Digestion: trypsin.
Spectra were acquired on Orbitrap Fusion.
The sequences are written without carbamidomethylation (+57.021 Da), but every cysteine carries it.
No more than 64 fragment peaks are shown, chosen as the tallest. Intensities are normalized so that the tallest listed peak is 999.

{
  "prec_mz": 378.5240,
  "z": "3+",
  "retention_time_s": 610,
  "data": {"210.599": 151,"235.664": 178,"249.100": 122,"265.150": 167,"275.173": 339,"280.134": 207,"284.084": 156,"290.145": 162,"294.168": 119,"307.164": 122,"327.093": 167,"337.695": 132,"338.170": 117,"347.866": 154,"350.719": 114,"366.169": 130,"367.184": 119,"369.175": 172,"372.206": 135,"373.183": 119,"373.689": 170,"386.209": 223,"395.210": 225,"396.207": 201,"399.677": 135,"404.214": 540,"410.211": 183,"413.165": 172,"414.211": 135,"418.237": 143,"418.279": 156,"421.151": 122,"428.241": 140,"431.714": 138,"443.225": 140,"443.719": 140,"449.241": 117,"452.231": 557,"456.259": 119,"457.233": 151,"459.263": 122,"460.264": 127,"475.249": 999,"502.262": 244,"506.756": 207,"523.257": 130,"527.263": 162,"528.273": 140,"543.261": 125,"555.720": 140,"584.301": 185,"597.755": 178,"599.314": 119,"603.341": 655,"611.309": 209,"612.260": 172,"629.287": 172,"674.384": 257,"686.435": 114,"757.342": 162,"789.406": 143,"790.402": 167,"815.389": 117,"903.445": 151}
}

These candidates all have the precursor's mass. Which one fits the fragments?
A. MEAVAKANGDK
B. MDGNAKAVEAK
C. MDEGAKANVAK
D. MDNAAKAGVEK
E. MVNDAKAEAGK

MVNDAKAEAGK, candidate E. Ion types: b and y; matched: 0 for A, 0 for B, 0 for C, 0 for D and 10 for E.

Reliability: 99%
Identified fragments: 475.249 [y5], 603.341 [y6], 452.231 [y9 2+], 404.214 [y4], 275.173 [y3], 674.384 [y7], 395.210 [y8 2+], 386.209 [y4-H2O], 457.233 [y5-H2O], 903.445 [y9], 789.406 [y8], 443.225 [y9-H2O 2+], 443.719 [y9-NH3 2+], 337.695 [y7 2+]